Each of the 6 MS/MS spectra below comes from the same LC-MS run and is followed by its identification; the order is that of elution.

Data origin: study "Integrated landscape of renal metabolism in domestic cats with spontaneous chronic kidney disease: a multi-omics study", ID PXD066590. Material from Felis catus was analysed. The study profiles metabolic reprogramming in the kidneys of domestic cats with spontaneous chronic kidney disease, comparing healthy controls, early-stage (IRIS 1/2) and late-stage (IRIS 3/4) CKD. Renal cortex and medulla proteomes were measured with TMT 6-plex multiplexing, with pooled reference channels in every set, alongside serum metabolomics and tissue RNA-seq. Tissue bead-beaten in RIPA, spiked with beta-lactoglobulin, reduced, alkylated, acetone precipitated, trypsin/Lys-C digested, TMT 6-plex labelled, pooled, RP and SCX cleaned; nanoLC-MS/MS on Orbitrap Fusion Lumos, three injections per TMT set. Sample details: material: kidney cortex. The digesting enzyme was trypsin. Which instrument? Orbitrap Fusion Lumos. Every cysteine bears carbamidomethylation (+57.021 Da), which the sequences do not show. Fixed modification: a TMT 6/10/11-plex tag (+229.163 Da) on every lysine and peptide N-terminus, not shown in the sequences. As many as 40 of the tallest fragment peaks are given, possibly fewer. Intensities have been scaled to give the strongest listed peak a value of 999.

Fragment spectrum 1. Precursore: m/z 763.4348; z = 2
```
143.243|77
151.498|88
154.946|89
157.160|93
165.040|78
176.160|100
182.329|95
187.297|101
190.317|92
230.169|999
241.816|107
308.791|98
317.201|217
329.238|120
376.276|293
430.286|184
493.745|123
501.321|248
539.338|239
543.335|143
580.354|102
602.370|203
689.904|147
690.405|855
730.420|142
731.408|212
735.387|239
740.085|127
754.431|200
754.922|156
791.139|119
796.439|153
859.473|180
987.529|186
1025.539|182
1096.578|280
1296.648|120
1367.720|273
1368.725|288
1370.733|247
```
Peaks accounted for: 230.169 is tag ion, 317.201 is b1, 376.276 is y1, 430.286 is b2, 501.321 is b3, 539.338 is y2, 602.370 is b4, 730.420 is b5, 754.431 is precursor-H2O 2+, 754.922 is precursor-NH3 2+, 796.439 is y4, 859.473 is b6, 987.529 is b7, 1025.539 is y6, 1096.578 is y7
Likeliest peptide: SLATQEQYK (prob. 99%)
Share of listed intensity explained: 48%; Observed mass: 1524.855 Da; Residues the ladder does not order: none

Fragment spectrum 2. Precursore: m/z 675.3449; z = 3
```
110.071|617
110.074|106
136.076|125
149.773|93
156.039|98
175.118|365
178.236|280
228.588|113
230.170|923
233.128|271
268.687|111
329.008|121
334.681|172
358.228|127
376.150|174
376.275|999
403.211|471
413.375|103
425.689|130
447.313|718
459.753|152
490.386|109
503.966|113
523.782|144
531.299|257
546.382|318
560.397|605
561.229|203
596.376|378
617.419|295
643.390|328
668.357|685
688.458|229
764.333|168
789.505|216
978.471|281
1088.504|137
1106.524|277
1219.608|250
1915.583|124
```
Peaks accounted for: 110.071 is Imm-H, 175.118 is y1, 230.170 is tag ion, 334.681 is b4 2+, 403.211 is b5 2+, 459.753 is b6 2+, 523.782 is b7 2+, 531.299 is b3, 668.357 is b4, 764.333 is y7, 978.471 is y9, 1088.504 is y10-H2O, 1106.524 is y10, 1219.608 is y11
Likeliest peptide: DSVHHLQTLMQSGADR (prob. 90%)
Share of listed intensity explained: 43%; From protein: Acyl-coenzyme A oxidase (ACOX2, A0ABI7YSE2); Observed mass: 2023.013 Da; Residues the ladder does not order: D1-V3, T8-L9, M10-D15

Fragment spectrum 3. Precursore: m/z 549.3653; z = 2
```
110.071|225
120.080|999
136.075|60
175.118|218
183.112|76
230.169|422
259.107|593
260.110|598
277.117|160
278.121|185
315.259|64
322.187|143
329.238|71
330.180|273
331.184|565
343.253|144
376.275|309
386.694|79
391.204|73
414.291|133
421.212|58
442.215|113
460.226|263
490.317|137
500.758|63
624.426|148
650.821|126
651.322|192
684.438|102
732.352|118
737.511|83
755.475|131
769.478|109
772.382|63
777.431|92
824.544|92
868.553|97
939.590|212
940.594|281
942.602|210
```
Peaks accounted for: 175.118 is y1, 230.169 is tag ion, 315.259 is a1, 343.253 is b1, 414.291 is b2, 624.426 is b4, 684.438 is y6, 737.511 is b5, 755.475 is y7, 824.544 is b6
Likeliest peptide: LAPLLSVR (prob. 90%)
Share of listed intensity explained: 19%; From protein: Arsenite-resistance protein 2 (SRRT, A0ABI7W8R1); Observed mass: 1096.716 Da; Residues the ladder does not order: P3-L4

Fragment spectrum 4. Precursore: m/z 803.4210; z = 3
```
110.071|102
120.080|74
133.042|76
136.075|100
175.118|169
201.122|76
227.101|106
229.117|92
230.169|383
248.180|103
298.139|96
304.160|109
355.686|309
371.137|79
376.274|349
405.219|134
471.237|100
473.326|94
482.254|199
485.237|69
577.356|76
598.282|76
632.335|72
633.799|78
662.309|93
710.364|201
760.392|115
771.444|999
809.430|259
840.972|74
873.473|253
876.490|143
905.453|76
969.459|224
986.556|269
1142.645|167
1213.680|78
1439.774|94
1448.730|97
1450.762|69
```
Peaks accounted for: 110.071 is Imm-H, 133.042 is Imm-C(cam), 175.118 is y1, 201.122 is int LS, 227.101 is int PE, 229.117 is int VE, 230.169 is tag ion, 298.139 is int PEA, 355.686 is b4 2+, 405.219 is b5 2+, 482.254 is b2, 485.237 is b6 2+, 598.282 is b8 2+, 632.335 is y5, 633.799 is b9 2+, 662.309 is b10 2+, 710.364 is b4, 760.392 is y6, 809.430 is b5, 873.473 is y7, 905.453 is y16-H2O 2+, 969.459 is b6, 986.556 is y8, 1142.645 is y10, 1213.680 is y11, 1439.774 is y13
Likeliest peptide: DHVEVCPEAGVIIQELSQR (prob. 99%)
Share of listed intensity explained: 61%; From protein: Protein arginine methyltransferase NDUFAF7 (NDUFAF7, A0ABI7XIX0); Observed mass: 2407.241 Da; Residues the ladder does not order: D1-H2, V3-E4, P7-E8, E15-Q18

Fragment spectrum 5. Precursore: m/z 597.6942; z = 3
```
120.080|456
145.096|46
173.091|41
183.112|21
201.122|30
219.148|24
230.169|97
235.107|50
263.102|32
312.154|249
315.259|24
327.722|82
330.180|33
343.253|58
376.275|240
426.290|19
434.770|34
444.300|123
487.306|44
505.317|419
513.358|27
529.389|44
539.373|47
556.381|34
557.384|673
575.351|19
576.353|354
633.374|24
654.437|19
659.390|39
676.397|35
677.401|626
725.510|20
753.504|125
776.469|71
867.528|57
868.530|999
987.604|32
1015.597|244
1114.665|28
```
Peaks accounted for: 120.080 is Imm-F, 145.096 is int TA-CO, 173.091 is int TA, 183.112 is int VT-H2O, 201.122 is int VT, 230.169 is tag ion, 235.107 is int DF-CO, 263.102 is int DF, 312.154 is int PVD, 315.259 is a1, 343.253 is b1, 376.275 is y1, 426.290 is b2-H2O, 444.300 is b2, 487.306 is y2-H2O, 505.317 is y2, 529.389 is a3, 539.373 is b3-H2O, 557.384 is b3, 576.353 is y3, 654.437 is b4, 659.390 is y4-H2O, 677.401 is y4, 725.510 is a5, 753.504 is b5, 776.469 is y5, 868.530 is b6, 987.604 is a7, 1015.597 is b7, 1114.665 is b8
Likeliest peptide: ITLPVDFVTAEK (prob. 99%)
Share of listed intensity explained: 93%; From protein: Phosphoglycerate kinase (PGK1, A0ABI7VS88); Observed mass: 1790.061 Da; Residues the ladder does not order: none

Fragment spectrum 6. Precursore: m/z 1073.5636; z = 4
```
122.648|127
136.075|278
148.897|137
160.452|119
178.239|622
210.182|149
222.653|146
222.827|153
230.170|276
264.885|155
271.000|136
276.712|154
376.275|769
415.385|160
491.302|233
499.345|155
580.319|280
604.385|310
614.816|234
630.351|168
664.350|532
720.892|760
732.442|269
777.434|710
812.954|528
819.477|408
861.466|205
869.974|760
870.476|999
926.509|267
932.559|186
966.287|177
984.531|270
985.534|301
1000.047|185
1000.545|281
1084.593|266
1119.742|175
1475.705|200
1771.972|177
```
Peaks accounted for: 136.075 is Imm-Y, 230.170 is tag ion, 376.275 is y1, 491.302 is y2, 499.345 is b3, 580.319 is b14 3+, 604.385 is y3, 614.816 is b9 2+, 664.350 is b10 2+, 720.892 is b11 2+, 732.442 is y4, 777.434 is b12 2+, 812.954 is b13 2+, 819.477 is y5, 861.466 is b14-NH3 2+, 869.974 is b14 2+, 870.476 is b14 2+ isotope, 926.509 is b15 2+, 932.559 is y6, 1000.047 is b16 2+, 1000.545 is b16 2+ isotope
Likeliest peptide: VGLPNHDHEVLLANIFCAEAYYQNLFTLSQLDK (prob. 90%)
Share of listed intensity explained: 69%; From protein: Acyl-CoA dehydrogenase family member 9 (ACAD9, A0ABI7WV79); Observed mass: 4290.225 Da; Residues the ladder does not order: V1-L3, P4-E9, C17-T27